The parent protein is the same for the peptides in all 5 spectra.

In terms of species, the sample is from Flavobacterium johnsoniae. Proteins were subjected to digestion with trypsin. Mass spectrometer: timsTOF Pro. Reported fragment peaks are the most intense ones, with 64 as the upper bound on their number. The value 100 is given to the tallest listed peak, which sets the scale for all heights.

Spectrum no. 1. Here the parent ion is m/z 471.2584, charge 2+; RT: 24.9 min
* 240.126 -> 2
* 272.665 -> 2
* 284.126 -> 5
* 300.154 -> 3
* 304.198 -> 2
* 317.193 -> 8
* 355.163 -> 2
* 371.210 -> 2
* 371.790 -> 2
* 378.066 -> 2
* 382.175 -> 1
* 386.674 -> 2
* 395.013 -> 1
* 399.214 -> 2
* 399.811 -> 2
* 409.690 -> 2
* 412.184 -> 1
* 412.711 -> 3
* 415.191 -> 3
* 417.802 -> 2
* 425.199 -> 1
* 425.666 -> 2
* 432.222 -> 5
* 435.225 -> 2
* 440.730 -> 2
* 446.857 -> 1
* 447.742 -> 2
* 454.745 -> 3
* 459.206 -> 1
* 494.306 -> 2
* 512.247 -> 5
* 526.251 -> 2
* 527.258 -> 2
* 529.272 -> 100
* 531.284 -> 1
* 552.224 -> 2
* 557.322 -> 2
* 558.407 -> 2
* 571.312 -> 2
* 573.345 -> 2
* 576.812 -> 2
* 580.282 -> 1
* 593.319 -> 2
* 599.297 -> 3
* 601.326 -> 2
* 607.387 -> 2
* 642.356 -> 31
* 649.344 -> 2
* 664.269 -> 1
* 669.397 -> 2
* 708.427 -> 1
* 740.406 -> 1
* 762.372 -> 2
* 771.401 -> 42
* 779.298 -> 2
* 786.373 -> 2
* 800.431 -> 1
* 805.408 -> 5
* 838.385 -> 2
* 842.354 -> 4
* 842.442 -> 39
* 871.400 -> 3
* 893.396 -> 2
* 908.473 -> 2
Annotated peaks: 284.126 (internal PDA); 300.154 (b(3)); 317.193 (y(3)); 355.163 (internal PDAA); 412.711 (y(8)-H2O(2+)); 415.191 (y(4)-NH3); 432.222 (y(4)); 512.247 (y(5)-NH3); 529.272 (y(5)); 642.356 (y(6)); 771.401 (y(7)); 842.442 (y(8))
Ranking: {"VAELPDAAR": 0.99}

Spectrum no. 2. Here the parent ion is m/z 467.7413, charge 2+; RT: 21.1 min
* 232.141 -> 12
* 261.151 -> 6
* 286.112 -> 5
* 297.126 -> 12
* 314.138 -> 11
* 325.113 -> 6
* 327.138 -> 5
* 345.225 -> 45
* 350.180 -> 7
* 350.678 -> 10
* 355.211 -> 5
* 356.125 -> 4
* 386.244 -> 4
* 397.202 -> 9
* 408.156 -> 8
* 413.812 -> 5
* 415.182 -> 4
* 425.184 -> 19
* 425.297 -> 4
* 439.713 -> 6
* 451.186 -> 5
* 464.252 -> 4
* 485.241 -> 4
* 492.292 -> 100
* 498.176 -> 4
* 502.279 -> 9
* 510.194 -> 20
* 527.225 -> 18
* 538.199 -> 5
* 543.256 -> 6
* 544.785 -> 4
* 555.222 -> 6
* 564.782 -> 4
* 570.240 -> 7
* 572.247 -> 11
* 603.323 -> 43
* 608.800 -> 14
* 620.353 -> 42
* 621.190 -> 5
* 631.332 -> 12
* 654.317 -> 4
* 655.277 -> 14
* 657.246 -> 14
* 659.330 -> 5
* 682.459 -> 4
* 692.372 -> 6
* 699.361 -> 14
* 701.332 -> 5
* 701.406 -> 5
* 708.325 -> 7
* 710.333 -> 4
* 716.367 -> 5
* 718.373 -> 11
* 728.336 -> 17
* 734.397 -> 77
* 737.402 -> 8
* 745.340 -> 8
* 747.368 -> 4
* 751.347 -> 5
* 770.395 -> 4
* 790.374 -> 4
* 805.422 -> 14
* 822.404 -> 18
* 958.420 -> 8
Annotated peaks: 232.141 (y(2)); 345.225 (y(3)); 492.292 (y(4)); 572.247 (b(5)-H2O); 603.323 (y(5)-NH3); 620.353 (y(5)); 734.397 (y(6))
Ranking: {"EANQFLGR": 0.99}

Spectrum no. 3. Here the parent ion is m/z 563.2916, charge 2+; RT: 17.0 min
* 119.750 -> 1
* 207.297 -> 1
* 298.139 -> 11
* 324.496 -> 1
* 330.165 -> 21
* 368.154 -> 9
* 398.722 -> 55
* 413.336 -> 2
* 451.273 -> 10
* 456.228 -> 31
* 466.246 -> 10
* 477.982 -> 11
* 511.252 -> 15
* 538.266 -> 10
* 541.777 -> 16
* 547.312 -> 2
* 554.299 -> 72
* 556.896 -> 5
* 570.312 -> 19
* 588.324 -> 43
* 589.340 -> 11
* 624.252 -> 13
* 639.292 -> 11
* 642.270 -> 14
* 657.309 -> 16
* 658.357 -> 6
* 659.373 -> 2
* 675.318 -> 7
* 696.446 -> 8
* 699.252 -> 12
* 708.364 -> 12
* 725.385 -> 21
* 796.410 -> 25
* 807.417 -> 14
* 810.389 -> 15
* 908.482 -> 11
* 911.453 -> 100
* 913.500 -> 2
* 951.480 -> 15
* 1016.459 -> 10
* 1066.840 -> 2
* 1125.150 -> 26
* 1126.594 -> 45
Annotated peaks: 330.165 (b(3)); 398.722 (y(6)(2+)); 451.273 (y(3)); 456.228 (y(7)(2+)); 538.266 (b(5)); 554.299 (precursor-H2O(2+)); 570.312 (y(4)-H2O); 588.324 (y(4)); 657.309 (b(6)-H2O); 675.318 (b(6)); 708.364 (y(5)-NH3); 725.385 (y(5)); 796.410 (y(6)); 911.453 (y(7)); 951.480 (b(8))
Ranking: {"TIDAHHYLR": 0.99}

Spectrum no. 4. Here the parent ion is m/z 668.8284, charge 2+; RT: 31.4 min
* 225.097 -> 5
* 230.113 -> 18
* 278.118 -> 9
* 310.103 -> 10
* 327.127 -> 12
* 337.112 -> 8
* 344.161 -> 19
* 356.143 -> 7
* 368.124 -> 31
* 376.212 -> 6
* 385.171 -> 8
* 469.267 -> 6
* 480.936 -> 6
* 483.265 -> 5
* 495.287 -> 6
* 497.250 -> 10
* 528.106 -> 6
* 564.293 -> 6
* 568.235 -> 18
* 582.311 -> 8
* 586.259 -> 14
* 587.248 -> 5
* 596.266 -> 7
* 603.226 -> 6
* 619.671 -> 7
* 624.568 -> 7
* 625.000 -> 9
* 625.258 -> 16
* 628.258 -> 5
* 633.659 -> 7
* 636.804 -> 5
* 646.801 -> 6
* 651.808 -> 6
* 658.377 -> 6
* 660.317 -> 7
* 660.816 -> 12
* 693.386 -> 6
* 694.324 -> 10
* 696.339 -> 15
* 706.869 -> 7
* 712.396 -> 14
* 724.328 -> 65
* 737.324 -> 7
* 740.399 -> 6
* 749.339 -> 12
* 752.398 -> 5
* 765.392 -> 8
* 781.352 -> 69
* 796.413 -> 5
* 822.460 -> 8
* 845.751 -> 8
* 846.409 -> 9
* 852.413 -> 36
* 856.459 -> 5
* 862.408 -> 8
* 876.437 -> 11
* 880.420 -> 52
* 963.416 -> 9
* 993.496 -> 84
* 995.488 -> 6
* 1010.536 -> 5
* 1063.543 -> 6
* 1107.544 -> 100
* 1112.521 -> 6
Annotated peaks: 225.097 (a(2)); 230.113 (y(2)); 327.127 (y(3)-NH3); 344.161 (y(3)); 368.124 (b(3)); 497.250 (b(10)(2+)); 568.235 (b(5)); 625.258 (b(6)); 660.317 (precursor-NH3(2+)); 712.396 (y(7)); 724.328 (b(7)); 752.398 (y(8)-NH3); 781.352 (b(8)); 856.459 (y(9)); 862.408 (b(9)-H2O); 880.420 (b(9)); 993.496 (b(10)); 1107.544 (b(11))
Ranking: {"DHDLSGVGVINPN": 0.99}

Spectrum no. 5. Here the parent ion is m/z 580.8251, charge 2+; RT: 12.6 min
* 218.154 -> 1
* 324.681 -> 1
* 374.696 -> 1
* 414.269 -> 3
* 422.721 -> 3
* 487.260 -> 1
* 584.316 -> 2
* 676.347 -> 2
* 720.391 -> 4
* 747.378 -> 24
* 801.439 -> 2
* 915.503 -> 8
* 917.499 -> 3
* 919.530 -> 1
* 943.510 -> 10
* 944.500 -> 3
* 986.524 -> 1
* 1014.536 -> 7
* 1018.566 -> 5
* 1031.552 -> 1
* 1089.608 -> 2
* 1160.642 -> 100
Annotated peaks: 218.154 (y(2)); 414.269 (y(4)); 422.721 (b(8)(2+)); 487.260 (b(5)); 584.316 (b(6)); 747.378 (b(7)); 915.503 (a(9)); 943.510 (b(9)); 1014.536 (b(10)); 1018.566 (y(9)); 1089.608 (y(10)); 1160.642 (precursor)
Ranking: {"AASTRPYPVAK": 0.99}

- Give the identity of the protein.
  Starch-binding associating with outer membrane (SAMN05444388_11738, A0A1M5VFK1).

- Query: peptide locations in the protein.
  DHDLSGVGVINPN (88-100), VAELPDAAR (196-204), EANQFLGR (348-355), AASTRPYPVAK (487-497), TIDAHHYLR (613-621).

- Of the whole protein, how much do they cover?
  Covered: 50 of 646 residues = 8%.